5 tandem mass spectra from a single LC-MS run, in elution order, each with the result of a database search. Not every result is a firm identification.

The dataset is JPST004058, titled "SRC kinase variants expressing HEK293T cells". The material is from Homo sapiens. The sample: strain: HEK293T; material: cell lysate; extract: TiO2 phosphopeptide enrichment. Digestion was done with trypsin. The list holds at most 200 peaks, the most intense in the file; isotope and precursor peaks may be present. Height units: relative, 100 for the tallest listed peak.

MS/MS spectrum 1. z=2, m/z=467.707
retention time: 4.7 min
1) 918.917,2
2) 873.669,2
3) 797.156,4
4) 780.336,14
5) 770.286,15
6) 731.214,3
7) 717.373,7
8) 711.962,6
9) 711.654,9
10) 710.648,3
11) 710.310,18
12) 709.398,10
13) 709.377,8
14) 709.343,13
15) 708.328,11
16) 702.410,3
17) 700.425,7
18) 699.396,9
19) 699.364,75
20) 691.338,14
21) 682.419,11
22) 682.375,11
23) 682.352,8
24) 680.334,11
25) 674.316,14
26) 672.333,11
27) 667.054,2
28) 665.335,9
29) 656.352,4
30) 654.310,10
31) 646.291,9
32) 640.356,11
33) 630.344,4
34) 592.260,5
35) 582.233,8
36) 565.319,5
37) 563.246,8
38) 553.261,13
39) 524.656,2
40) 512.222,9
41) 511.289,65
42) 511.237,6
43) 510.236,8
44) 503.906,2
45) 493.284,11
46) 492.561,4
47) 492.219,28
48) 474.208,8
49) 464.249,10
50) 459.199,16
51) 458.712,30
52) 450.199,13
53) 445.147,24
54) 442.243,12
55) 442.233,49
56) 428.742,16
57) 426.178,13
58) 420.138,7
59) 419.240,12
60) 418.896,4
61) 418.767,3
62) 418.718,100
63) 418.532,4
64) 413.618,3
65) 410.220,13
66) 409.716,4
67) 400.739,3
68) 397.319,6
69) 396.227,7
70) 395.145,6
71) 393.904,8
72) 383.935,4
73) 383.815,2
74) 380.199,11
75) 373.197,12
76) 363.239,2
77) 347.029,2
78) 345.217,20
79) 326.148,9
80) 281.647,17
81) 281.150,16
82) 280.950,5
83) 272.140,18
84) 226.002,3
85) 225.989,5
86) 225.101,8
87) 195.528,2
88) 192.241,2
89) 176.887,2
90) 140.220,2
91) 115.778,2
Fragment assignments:
| m/z | ion |
|---|---|
| 418.718 | parent-H3PO4 2+ |
| 699.364 | y7-H3PO4 |
| 511.289 | y5-H3PO4 |
| 492.219 | b5-H3PO4 |
| 345.217 | y3 |
| 710.310 | y6 |
| 459.199 | parent-NH3 2+ |
| 770.286 | b7-H2O |
| 326.148 | b3 |
| 225.101 | b2 |
Sequence: HSTPS(+79.97)PTK (confidence 0.75); alternatively HSTPSPT(+79.97)K (confidence 0.05)

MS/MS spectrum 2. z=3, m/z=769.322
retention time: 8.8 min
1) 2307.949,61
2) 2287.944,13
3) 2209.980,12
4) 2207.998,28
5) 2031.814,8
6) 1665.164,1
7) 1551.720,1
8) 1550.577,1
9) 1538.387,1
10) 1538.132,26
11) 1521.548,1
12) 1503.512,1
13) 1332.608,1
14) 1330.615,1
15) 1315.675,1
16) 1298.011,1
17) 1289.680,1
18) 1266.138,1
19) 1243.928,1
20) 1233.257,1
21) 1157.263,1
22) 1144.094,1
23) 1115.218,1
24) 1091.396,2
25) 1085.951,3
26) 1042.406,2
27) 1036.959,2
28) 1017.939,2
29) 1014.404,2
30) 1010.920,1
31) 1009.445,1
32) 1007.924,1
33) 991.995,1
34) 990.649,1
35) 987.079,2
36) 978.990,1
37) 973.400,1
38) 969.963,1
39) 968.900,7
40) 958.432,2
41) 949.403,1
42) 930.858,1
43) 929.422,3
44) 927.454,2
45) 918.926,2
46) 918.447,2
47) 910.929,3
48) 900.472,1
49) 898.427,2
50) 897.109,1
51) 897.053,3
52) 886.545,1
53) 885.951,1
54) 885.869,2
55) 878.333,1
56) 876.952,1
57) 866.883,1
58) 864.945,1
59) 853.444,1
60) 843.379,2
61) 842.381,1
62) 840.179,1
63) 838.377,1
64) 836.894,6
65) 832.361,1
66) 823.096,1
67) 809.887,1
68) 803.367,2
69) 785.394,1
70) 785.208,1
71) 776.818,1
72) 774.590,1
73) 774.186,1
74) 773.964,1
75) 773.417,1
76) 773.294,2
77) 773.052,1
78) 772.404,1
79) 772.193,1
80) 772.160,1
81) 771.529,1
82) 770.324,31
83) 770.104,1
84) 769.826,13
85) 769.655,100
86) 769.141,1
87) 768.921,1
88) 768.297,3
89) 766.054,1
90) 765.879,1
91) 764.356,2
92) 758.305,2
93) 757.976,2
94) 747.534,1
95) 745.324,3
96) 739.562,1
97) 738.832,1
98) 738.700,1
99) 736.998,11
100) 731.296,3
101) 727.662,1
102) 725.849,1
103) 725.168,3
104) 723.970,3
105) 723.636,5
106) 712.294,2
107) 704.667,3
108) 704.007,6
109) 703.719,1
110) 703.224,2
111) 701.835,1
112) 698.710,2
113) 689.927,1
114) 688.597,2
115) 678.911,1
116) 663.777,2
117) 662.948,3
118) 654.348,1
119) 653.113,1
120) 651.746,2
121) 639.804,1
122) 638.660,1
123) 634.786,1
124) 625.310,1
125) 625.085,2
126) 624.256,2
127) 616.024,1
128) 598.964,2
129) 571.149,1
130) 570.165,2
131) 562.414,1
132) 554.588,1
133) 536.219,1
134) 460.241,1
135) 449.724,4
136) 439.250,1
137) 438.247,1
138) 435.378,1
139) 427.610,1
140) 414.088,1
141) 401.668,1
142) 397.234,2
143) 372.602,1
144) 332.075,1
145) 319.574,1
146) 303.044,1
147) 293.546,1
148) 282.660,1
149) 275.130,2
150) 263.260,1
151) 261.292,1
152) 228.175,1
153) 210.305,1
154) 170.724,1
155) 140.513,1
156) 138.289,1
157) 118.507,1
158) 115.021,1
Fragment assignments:
| m/z | ion |
|---|---|
| 2031.814 | y18 |
| 968.900 | b18-H3PO4 2+ |
| 836.894 | b16-H3PO4 2+ |
| 723.636 | y19 3+ |
| 723.970 | y19 3+ M+1 |
| 885.869 | b16 2+ |
| 703.224 | y5 |
| 275.130 | b2 |
| 536.219 | b5 |
| 1007.924 | y18-NH3 2+ |
| 438.247 | y4-H3PO4 |
| 878.333 | b9-NH3 |
Sequence: HHSSSSQSGSSIQRHS(+79.97)PS(+79.97)PR (confidence 0.45); alternatively HHS(+79.97)SSSQSGSSIQRHSPS(+79.97)PR (confidence 0.10); alternatively HHSSSS(+79.97)QSGSSIQRHS(+79.97)PSPR (confidence 0.10); alternatively HHSSSS(+79.97)QSGSSIQRHSPS(+79.97)PR (confidence 0.05)

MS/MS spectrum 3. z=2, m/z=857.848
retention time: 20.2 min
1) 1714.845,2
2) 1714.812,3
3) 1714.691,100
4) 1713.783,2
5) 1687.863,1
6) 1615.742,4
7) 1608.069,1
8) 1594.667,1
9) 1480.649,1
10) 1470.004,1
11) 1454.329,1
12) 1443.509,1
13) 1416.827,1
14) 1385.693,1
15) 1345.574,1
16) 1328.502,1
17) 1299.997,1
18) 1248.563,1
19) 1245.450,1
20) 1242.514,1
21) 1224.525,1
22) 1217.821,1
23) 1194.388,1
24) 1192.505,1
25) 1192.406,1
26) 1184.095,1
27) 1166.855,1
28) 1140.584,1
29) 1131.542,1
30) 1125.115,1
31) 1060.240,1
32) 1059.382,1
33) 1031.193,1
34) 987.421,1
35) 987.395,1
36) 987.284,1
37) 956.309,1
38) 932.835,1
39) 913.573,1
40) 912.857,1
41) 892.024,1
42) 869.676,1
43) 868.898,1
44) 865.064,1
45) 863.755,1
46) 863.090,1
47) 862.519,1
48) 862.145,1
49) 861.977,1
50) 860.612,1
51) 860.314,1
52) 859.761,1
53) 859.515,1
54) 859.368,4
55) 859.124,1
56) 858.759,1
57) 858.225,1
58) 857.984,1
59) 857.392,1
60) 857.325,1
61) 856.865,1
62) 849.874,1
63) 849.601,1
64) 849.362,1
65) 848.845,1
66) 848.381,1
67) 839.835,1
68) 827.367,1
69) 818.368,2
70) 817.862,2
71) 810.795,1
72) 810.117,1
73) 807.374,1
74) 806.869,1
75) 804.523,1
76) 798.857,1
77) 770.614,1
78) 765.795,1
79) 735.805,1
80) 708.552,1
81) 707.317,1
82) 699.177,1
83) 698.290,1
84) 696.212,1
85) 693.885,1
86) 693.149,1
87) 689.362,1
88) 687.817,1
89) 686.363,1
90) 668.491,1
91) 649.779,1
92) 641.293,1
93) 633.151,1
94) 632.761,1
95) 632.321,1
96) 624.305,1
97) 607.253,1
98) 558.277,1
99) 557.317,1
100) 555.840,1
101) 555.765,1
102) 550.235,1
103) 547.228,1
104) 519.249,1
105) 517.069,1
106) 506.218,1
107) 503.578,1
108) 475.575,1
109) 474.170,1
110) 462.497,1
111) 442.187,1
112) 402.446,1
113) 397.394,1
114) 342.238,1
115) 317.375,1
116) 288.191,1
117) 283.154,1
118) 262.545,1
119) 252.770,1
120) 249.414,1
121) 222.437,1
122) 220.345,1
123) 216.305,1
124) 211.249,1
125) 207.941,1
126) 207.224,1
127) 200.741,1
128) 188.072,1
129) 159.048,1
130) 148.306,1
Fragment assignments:
| m/z | ion |
|---|---|
| 1714.691 | parent |
| 649.779 | y11 2+ |
| 686.363 | y5 |
| 698.290 | y12-NH3 2+ |
| 474.170 | b4 |
| 848.845 | parent-H2O 2+ |
| 557.317 | y4 |
| 1224.525 | y10-NH3 |
| 1345.574 | b12-H3PO4 |
| 1443.509 | b12 |
Sequence: (+42.01)-MENGT(+79.97)GPYGEERPR (confidence 0.30); alternatively (+42.01)-MENGTGPY(+79.97)GEERPR (confidence 0.25)

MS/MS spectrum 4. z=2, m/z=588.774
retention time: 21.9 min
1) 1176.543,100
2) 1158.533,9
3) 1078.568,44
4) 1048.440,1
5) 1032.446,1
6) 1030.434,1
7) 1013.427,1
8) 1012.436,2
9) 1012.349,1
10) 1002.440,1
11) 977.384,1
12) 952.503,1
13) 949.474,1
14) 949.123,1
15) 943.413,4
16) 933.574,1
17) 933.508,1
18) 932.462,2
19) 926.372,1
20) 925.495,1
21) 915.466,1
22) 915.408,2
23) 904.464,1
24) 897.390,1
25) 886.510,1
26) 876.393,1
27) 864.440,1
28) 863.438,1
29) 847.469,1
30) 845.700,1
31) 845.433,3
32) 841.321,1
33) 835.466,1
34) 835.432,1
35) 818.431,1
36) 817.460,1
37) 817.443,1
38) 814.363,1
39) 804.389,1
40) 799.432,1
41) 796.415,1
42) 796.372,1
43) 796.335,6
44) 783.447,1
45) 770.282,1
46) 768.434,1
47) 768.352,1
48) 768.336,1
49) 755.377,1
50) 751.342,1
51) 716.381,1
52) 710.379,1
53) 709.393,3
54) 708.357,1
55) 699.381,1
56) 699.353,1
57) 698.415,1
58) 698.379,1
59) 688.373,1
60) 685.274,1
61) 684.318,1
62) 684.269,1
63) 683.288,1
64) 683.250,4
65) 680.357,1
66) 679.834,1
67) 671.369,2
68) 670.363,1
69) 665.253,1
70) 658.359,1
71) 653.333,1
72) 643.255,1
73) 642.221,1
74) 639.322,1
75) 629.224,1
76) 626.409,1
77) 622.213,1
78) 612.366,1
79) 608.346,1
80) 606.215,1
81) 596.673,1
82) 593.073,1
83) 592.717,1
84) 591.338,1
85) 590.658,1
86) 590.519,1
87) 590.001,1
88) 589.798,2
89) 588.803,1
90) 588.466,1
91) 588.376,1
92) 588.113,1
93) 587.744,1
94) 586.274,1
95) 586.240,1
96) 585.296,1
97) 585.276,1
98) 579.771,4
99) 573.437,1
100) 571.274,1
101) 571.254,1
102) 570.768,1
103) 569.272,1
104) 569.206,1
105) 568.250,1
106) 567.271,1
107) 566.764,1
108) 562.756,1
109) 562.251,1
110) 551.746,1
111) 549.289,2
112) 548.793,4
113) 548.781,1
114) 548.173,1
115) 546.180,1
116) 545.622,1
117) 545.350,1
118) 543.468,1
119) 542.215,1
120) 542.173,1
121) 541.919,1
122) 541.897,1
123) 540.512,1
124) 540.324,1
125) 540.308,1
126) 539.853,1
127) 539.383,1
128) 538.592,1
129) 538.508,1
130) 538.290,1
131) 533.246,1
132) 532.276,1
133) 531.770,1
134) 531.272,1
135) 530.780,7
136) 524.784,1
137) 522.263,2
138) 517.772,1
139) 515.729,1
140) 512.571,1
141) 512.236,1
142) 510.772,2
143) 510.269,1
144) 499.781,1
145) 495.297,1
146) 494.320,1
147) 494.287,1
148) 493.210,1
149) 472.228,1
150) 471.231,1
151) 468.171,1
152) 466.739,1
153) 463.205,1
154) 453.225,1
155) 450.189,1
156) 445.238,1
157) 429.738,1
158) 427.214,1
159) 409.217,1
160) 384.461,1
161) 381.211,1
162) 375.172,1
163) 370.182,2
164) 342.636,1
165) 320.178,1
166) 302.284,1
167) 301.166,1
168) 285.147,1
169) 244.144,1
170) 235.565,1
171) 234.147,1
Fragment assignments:
| m/z | ion |
|---|---|
| 1176.543 | parent |
| 796.335 | b7 |
| 683.250 | b6 |
| 943.413 | b8 |
| 579.771 | parent-H2O 2+ |
| 709.393 | y6 |
| 845.433 | b8-H3PO4 |
| 915.408 | y8-H2O |
| 932.462 | b9-H3PO4 |
| 370.182 | b4-H3PO4 |
| 1012.436 | b9-H2O |
| 515.729 | b9 2+ |
| 585.276 | b6-H3PO4 |
| 1030.434 | b9 |
| 835.432 | y8-H3PO4 |
| 586.274 | b6-H3PO4 M+1 |
| 381.211 | y3 |
| 876.393 | y7 |
| 244.144 | b2 |
| 463.205 | b8-H2O 2+ |
| 468.171 | b4 |
| 665.253 | b6-H2O |
| 471.231 | b5-H3PO4 |
| 234.147 | y2 |
| 466.739 | b9-H3PO4 2+ |
| 608.346 | y5 |
| 301.166 | b3 |
| 926.372 | b8-NH3 |
| 1002.440 | a9 |
| 569.206 | b5 |
Sequence: SRGS(+79.97)TNLFSK (confidence 0.85); alternatively S(+79.97)RGSTNLFSK (confidence 0.10)
Modifications: phosphorylation on S4
Calculated mass: 1175.5336 Da

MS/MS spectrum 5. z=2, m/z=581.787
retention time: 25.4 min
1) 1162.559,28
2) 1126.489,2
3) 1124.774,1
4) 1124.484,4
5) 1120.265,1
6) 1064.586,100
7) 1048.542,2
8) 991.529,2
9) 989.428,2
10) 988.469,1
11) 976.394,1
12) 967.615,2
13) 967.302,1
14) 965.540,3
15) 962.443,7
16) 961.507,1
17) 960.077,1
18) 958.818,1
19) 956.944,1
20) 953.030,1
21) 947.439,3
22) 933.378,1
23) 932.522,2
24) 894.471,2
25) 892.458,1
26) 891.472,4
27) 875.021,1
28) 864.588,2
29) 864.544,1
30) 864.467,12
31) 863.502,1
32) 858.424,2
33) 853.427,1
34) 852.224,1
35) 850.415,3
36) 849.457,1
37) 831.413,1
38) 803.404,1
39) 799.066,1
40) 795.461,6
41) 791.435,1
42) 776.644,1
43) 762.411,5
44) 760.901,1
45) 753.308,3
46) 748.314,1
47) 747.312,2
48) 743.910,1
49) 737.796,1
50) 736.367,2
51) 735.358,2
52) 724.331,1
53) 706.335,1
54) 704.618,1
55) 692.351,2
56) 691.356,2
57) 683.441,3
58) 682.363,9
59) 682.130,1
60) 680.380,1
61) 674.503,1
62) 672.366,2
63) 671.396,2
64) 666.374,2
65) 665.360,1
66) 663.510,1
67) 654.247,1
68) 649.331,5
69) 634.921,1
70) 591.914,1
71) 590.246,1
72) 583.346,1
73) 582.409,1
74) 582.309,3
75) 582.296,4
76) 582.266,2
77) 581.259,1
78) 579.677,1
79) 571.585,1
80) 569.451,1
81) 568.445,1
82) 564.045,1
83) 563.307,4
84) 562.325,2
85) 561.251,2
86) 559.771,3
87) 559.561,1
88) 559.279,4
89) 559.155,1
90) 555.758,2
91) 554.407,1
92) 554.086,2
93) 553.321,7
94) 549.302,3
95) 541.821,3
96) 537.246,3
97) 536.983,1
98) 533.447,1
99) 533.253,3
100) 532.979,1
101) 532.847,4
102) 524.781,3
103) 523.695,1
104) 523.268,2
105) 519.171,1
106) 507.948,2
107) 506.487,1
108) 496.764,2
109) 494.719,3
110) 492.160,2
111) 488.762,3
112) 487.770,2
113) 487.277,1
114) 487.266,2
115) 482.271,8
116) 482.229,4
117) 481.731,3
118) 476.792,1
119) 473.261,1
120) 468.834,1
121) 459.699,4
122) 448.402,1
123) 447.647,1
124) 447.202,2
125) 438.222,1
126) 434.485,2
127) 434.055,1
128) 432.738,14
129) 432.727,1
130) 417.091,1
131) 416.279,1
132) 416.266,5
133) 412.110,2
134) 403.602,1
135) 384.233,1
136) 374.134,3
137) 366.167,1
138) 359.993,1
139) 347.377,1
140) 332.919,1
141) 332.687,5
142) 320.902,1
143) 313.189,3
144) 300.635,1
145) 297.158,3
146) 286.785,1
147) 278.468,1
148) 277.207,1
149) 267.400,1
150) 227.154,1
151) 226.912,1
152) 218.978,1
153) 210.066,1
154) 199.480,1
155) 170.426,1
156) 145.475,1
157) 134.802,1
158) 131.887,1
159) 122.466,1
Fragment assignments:
| m/z | ion |
|---|---|
| 1162.559 | parent |
| 432.738 | y7-H3PO4 2+ |
| 864.467 | y7-H3PO4 |
| 682.363 | y5 |
| 482.271 | y8-H3PO4 2+ |
| 553.321 | y4 |
| 962.443 | y7 |
| 795.461 | y6 |
| 762.411 | b7-H3PO4 |
| 416.266 | y3 |
| 332.687 | y5-H2O 2+ |
| 649.331 | b6-H3PO4 |
| 494.719 | b8 2+ |
| 481.731 | y7 2+ |
| 747.312 | b6 |
| 748.314 | b6 M+1 |
| 988.469 | b8 |
Sequence: TVS(+79.97)LEHLQR (confidence 0.99)
Modifications: phosphorylation on S3
Calculated mass: 1161.5543 Da